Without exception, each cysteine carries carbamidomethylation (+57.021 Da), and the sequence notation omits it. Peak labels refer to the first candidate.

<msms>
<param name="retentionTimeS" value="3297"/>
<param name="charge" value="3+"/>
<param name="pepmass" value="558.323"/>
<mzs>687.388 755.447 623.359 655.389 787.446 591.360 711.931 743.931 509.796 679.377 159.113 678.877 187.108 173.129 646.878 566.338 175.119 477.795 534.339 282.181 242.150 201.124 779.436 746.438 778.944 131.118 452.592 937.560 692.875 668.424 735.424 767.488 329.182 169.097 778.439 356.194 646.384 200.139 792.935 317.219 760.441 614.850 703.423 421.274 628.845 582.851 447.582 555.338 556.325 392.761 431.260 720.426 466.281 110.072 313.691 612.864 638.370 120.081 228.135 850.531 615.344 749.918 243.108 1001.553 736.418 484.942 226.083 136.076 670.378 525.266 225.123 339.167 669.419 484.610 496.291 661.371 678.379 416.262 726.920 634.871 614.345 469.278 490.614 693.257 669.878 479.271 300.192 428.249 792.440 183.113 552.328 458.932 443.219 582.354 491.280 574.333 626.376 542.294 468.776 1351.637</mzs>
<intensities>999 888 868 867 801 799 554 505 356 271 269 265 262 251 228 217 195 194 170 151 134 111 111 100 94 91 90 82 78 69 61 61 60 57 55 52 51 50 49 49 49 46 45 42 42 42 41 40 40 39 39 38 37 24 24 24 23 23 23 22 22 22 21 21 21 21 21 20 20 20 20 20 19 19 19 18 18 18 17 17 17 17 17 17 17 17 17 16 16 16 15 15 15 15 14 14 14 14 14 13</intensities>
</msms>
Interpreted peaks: 175.119 is y1, 416.262 is y3, 392.761 is y6++, 466.281 is y7++, 509.796 is y8++, 566.338 is y9++, 623.359 is y10++, 687.388 is y11++, 743.931 is y12++, 496.291 is y12+++, 787.446 is y13++, 187.108 is b2, 300.192 is b3, 428.249 is b4, 542.294 is b5, 749.918 is b13++, 555.338 is y4-NH3, 668.424 is y5-NH3, 767.488 is y6-NH3, 1001.553 is y8-NH3, 477.795 is y8-CH4SO++, 534.339 is y9-CH4SO++, 591.360 is y10-CH4SO++, 614.850 is y10-NH3++, 655.389 is y11-CH4SO++, 678.379 is y11-H2O++, 678.877 is y11-NH3++, 711.931 is y12-CH4SO++, 735.424 is y12-NH3++, 755.447 is y13-CH4SO++, 778.439 is y13-H2O++, 169.097 is b2-H2O, 282.181 is b3-H2O, 525.266 is b5-NH3, 159.113 is a2, 173.129 is internal SL-CO, 183.113 is internal SL-H2O, 200.139 is internal NL-CO, 201.124 is internal SL, 228.135 is internal NL, 242.150 is internal LQ, 243.108 is internal QN, 329.182 is internal SLQ, 356.194 is internal LQN, 469.278 is internal LQNL, 679.377 is y11-NH3++ 13C, 778.944 is y13-H2O++ 13C
Top hit: VSLQNLSM[+15.9949]VLRQLR
Chance of being right: 99%
Also possible: nothing close
Mods: oxidation on M8
Intensity explained: 84%
Protein's organism: Homo sapiens
Residues the ladder does not order: V9-R11, Q12-L13

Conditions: Taxon: Homo sapiens. Peptides were generated by digestion with trypsin. These are HCD spectra.